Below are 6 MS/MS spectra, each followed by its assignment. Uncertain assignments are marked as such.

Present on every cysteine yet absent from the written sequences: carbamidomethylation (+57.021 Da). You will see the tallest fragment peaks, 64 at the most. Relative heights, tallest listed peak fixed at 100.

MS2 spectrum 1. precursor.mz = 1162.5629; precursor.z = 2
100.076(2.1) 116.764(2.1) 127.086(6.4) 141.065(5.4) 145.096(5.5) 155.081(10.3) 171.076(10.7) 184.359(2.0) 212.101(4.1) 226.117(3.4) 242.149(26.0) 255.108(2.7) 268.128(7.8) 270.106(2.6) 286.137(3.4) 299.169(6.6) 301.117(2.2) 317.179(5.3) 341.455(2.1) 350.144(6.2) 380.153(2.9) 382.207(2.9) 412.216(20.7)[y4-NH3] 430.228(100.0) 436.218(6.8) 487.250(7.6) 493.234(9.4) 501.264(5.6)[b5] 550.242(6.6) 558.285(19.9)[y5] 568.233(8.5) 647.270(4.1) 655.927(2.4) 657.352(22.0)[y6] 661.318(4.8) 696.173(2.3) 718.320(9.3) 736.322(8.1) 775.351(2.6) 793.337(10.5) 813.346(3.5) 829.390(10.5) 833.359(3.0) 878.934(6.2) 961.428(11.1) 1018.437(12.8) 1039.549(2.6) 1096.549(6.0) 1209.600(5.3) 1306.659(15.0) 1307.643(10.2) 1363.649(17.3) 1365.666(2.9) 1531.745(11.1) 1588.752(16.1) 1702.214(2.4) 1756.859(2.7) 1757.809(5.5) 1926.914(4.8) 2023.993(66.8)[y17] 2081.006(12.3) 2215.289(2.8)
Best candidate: QATISEM[+15.9949]YHFDKTVVEPQGK (unlikely)

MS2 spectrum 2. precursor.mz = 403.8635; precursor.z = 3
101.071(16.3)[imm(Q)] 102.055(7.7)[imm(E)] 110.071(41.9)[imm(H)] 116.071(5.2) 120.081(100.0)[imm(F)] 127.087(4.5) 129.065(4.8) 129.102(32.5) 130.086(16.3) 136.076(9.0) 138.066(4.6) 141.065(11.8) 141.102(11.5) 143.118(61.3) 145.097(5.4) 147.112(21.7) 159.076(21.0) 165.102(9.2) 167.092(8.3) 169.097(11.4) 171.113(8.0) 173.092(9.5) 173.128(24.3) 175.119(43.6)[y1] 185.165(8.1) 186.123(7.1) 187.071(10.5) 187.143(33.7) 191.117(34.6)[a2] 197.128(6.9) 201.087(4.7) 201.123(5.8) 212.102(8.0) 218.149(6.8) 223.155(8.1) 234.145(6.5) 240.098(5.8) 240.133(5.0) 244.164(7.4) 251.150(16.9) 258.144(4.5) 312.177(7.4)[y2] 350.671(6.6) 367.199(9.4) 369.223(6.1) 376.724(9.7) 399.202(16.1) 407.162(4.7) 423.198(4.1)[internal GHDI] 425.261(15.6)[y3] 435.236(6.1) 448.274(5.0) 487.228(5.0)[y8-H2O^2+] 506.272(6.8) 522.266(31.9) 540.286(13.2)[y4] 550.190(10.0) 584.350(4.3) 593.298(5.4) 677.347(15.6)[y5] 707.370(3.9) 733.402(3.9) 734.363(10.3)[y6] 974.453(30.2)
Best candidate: AFQEGHDIHR (probable)

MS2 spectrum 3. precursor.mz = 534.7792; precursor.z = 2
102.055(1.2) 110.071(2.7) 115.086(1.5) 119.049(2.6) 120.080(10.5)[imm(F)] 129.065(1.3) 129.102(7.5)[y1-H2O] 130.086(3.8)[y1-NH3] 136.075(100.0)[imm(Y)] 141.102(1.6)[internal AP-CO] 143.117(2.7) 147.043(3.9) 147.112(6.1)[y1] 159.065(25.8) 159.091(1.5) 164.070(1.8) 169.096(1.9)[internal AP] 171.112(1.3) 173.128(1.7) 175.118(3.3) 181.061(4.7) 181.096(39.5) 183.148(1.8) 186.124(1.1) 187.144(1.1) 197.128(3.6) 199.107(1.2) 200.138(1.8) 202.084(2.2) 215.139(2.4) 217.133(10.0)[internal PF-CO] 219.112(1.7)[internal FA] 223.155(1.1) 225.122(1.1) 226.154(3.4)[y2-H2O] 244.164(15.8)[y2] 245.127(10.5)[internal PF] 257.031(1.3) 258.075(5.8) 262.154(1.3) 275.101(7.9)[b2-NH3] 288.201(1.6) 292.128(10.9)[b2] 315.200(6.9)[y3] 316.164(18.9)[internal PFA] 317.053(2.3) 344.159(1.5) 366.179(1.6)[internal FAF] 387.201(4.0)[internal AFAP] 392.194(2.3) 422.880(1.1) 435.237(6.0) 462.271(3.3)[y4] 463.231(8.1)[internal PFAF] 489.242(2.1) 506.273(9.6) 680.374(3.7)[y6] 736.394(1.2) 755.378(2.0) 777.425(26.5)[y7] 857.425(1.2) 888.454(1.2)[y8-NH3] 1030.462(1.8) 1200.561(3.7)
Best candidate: YQPFAFAPK (probable)

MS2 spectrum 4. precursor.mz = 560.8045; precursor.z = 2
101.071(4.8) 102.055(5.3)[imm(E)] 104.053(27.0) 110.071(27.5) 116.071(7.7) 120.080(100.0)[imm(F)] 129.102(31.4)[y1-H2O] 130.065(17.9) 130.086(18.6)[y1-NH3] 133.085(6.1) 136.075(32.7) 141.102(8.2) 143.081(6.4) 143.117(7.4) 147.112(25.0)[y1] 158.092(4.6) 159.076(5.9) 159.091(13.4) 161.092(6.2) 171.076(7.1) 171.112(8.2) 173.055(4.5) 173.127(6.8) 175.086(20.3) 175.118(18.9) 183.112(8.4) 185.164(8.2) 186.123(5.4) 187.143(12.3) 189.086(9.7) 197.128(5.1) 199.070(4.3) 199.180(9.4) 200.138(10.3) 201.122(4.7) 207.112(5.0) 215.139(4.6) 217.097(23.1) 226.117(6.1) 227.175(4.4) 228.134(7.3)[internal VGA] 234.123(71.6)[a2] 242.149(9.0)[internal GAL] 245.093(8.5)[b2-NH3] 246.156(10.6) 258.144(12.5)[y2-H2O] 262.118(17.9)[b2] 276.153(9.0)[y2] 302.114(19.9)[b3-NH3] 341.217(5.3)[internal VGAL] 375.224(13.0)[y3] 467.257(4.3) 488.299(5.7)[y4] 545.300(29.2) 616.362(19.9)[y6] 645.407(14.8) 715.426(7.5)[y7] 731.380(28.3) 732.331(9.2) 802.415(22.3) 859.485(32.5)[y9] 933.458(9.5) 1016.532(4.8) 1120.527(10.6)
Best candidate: NFGSVGALVEK (probable)

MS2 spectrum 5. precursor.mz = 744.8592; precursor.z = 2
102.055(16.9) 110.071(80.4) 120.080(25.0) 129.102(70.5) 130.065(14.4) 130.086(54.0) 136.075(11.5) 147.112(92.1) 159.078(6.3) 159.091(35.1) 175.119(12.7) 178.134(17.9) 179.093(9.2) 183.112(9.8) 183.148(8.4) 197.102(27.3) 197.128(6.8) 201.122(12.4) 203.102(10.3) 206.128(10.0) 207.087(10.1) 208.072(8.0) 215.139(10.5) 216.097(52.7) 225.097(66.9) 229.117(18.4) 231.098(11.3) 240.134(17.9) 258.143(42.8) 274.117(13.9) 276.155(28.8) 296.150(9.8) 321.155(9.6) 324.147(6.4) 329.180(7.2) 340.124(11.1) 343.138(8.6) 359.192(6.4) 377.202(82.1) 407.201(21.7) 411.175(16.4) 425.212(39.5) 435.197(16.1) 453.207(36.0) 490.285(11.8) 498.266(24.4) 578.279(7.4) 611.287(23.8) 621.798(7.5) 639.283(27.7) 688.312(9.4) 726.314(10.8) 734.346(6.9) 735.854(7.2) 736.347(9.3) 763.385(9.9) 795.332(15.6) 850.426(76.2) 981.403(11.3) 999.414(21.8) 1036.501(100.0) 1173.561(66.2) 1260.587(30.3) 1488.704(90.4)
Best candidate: unknown

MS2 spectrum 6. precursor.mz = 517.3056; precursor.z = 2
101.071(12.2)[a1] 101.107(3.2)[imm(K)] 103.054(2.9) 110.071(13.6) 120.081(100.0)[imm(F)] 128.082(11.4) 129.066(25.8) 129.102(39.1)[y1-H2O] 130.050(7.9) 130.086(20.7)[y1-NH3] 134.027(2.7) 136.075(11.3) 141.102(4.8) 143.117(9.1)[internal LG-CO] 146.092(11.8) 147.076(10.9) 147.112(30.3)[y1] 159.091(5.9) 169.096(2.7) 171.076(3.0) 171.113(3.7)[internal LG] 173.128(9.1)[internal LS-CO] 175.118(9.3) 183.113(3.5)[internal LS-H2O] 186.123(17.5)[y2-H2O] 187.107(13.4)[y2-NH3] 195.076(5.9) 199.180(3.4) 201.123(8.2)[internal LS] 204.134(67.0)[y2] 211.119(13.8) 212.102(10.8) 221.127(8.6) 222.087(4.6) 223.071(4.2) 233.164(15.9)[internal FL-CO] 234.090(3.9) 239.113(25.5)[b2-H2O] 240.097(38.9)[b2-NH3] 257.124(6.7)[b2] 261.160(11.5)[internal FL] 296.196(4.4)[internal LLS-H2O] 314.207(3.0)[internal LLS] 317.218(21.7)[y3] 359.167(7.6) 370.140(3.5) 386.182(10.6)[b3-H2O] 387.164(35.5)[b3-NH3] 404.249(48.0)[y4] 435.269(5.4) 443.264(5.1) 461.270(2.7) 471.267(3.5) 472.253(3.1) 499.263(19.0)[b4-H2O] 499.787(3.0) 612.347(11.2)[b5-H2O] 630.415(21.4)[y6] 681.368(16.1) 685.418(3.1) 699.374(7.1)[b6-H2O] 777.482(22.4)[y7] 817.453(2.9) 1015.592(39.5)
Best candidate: QQFLLSLGK (confident)

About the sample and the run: Digestion protease: trypsin. What were the spectra measured on? Q Exactive. The software merged each recognised isotope cluster into one peak at charge 1.